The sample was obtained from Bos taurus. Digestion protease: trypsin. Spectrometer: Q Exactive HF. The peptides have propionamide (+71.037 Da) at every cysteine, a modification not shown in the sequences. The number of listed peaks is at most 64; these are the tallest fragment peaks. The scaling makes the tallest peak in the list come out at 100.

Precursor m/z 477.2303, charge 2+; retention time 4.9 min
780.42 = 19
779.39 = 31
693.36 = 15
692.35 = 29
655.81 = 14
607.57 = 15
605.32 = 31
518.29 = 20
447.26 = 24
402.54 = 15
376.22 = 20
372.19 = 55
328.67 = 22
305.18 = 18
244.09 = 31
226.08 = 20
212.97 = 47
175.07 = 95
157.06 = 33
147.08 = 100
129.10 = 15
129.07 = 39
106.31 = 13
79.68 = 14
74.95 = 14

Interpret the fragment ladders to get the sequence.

Neutral mass 952.446 Da (precursor m/z 477.2303, 2+).

With water plus a proton (19.018) as the starting point, the y ladder from the C-terminus reads:
y(n) 305.18: +286.16 = an open gap
y(n) 376.22: +71.04 = A
y(n) 447.26: +71.04 = A
y(n) 518.29: +71.03 = A
y(n) 605.32: +87.03 = S
y(n) 692.35: +87.03 = S
y(n) 779.39: +87.04 = S
From the final y ion to the full peptide (MH+): 174.06 = a gap consistent with C(+71.04), or S + S

Reading, N- to C-terminus: {174.06}SSSAAA{286.16} (unresolved stretches are given as masses).

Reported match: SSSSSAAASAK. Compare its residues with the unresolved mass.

174.06: SS, 174.064 by calculation
286.16: SAK, 286.164 by calculation
Whole peptide: calculated 952.446 Da, measured 952.446.

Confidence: 99%
Marked peaks:
m/z 129.10: y1-H2O
m/z 147.08: a2
m/z 157.06: b2-H2O
m/z 175.07: b2
m/z 244.09: b3-H2O
m/z 305.18: y3
m/z 376.22: y4
m/z 447.26: y5
m/z 518.29: y6
m/z 605.32: y7
m/z 692.35: y8
m/z 779.39: y9